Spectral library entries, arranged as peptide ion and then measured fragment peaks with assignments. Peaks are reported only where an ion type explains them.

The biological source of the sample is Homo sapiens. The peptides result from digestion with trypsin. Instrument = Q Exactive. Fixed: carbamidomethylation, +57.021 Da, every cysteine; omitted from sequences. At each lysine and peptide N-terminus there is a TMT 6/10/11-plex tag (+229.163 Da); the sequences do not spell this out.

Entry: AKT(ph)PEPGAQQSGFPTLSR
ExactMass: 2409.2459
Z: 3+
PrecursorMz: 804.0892
mass_to_charge: [120.081, 155.081, 171.113, 175.119, 181.097, 199.108, 226.118, 230.170, 273.212, 301.207, 329.736, 354.177, 371.254, 419.780, 484.302, 533.290, 556.308, 561.338, 573.335, 596.858, 658.463, 660.886, 741.501, 771.428, 777.427, 796.940, 838.554, 864.455, 967.600, 975.486, 992.513, 1103.545, 1120.571, 1248.629, 1345.683, 1571.777]
rel: [93, 79, 45, 168, 86, 76, 67, 731, 94, 122, 120, 71, 999, 52, 156, 48, 78, 95, 239, 71, 57, 87, 165, 70, 177, 52, 43, 240, 84, 54, 140, 47, 66, 63, 315, 179]
annotation: ["F immonium", "int(PG)", "int(PT-CO)", "y1", "int(PT-H2O)", "int(PT)", "int(PGA)", "intact tag", "a1", "b1", "b2++", "int(PGAQ)", "b3-H3PO4++", "b4-H3PO4++", "b5-H3PO4++", "b5++", "y5-NH3", "b7-H3PO4++", "y5", "b8-H3PO4++", "b2", "b9-H3PO4++", "b3-H3PO4", "precursor-H3PO4+++", "y7", "b12-H3PO4++", "b4-H3PO4", "y8", "b5-H3PO4", "y9-NH3", "y9", "y10-NH3", "y10", "y12", "y13", "y15"]
Confidence: 99%

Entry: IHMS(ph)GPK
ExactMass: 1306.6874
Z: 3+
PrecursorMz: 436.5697
mass_to_charge: [110.071, 155.081, 230.170, 237.167, 240.660, 269.106, 300.188, 315.259, 340.690, 343.253, 359.248, 369.201, 376.275, 403.910, 452.317, 473.327, 480.312, 512.338, 530.349, 599.370, 680.375, 730.410, 737.396]
rel: [751, 13, 999, 151, 104, 57, 14, 451, 75, 886, 19, 43, 473, 15, 192, 330, 545, 13, 137, 156, 13, 85, 40]
annotation: ["H immonium", "int(GP)", "intact tag", "y2++", "b2++", "int(HM)", "y4-H3PO4++", "a1", "b4-H3PO4++", "b1", "y1-NH3", "b5-H3PO4++", "y1", "precursor-H3PO4+++", "a2", "y2", "b2", "y3-H2O", "y3", "y4-H3PO4", "b4-H3PO4", "y5-H3PO4", "b5-H3PO4"]
Confidence: 99%